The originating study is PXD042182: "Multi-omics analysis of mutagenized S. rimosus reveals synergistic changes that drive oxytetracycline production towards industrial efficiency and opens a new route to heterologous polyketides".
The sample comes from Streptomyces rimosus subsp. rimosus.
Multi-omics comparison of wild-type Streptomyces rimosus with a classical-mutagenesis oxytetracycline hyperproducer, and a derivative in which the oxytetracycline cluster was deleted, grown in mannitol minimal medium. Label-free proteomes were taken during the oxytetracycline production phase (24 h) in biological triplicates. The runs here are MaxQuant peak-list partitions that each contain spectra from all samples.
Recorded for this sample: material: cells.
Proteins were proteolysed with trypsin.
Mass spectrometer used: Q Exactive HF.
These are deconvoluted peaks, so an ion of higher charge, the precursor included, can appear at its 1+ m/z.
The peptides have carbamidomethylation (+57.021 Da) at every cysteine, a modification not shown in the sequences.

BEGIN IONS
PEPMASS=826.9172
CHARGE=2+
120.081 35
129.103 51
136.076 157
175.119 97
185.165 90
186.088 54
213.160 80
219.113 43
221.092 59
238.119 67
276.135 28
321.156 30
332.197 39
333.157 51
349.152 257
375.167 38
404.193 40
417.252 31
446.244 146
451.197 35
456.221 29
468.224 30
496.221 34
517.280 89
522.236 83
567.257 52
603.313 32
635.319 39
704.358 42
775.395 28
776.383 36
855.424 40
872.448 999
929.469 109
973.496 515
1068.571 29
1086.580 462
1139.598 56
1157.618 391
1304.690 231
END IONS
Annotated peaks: y(1) +R (175.119); y(5) (603.313); y(6) +T (704.358); y(7) +A (775.395); y(8) +P (872.448); y(9) +T (973.496); y(10) +L (1086.580); y(11) +A (1157.618); y(12) +F (1304.690); b(2) +YG (221.092); b(3) +Q (349.152); b(4) +F (496.221); b(5) +A (567.257); y(8)-17 (855.424); y(10)-18 (1068.571); y(11)-18 (1139.598); a(3) (321.156); a(4) (468.224); internal-GQ (186.088); internal-FA (219.113); internal-QF (276.135); internal-FAL (332.197); internal-GQF (333.157); internal-GQFA (404.193); imm F (120.081); imm Y (136.076)
ID: YGQFALTPATGELER
Conf.: 99%
Chemical formula: C74H113N19O24
Error: -0.4 ppm
Intensity explained: 81%
Cleavages seen: 10 of 14
Measured neutral mass: 1651.820 Da
Order not shown by the fragments: Y1-G2, G11-E14